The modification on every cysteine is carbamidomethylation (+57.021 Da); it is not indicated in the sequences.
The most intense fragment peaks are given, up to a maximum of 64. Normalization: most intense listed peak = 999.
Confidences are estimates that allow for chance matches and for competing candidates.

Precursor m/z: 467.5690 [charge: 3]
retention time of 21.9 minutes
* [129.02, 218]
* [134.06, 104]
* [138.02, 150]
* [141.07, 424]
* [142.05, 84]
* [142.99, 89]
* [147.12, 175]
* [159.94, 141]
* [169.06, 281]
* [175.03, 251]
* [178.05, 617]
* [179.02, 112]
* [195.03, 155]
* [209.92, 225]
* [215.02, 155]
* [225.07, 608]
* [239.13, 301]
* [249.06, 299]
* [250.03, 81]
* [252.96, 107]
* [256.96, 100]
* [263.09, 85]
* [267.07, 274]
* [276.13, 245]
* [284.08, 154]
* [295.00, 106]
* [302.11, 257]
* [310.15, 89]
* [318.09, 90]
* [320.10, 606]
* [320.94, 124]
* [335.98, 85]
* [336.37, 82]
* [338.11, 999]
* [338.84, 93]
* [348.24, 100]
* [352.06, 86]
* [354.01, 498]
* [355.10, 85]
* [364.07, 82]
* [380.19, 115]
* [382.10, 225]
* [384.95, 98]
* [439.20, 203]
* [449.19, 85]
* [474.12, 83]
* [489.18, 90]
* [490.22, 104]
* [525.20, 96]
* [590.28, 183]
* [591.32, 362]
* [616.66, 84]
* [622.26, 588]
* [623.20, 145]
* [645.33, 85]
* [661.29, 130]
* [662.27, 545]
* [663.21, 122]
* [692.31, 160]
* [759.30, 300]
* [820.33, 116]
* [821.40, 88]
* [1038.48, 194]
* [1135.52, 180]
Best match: APPPGETEPGHGVR
Probability correct: 0.80
Lower-ranked matches: PAPNNQRSM(ox)LEK, probability 0.10
Assigned peaks, assuming the first:
* 622.26 = y6
* 141.07 = a2
* 169.06 = b2
* 175.03 = y1
* 439.20 = b9^2+
* 1038.48 = y10
* 1135.52 = y11
* 623.20 = y6 iso1
* 525.20 = y5
* 263.09 = y5^2+
* 616.66 = y12^2+

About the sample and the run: Proteins were proteolysed with trypsin. The experiment used HCD for fragmentation. The fragment scans are low resolution (about ±0.5 m/z).